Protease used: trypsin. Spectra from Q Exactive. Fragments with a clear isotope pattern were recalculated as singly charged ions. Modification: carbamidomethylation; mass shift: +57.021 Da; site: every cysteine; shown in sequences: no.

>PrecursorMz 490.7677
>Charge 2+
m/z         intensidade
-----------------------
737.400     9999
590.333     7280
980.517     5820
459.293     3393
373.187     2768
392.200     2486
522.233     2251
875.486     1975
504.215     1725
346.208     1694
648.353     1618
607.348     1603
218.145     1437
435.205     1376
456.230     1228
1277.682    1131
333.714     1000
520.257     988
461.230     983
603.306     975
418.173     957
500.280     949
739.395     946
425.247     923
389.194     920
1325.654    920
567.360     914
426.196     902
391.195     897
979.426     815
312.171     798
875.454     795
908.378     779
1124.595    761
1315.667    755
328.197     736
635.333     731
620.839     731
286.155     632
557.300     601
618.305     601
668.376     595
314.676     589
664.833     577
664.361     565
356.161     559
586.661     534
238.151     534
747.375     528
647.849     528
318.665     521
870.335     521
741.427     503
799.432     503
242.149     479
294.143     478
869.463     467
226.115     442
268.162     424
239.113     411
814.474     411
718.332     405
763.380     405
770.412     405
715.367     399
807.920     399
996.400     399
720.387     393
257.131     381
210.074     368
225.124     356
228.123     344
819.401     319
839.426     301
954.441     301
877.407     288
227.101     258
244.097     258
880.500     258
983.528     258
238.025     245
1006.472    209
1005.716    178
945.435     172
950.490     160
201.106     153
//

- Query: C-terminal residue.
  Lysine, i.e. K.

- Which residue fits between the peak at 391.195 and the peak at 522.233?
  Measured gap 131.038 versus residue mass 131.040: a match to methionine (M).

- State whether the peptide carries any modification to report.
  The answer is no.

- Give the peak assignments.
  y3 (346.208) | y4 (459.293) | y5 (590.333) | y6 (737.400) | b3 (391.195) | b4 (522.233) | b6 (763.380) | y3-H2O (328.197) | b2-H2O (226.115) | b2-NH3 (227.101) | b3-H2O (373.187) | p (980.517) | internal FML (392.200) | internal FMLQ (520.257)

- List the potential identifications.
  1. DKFMLQAK (high, 99%)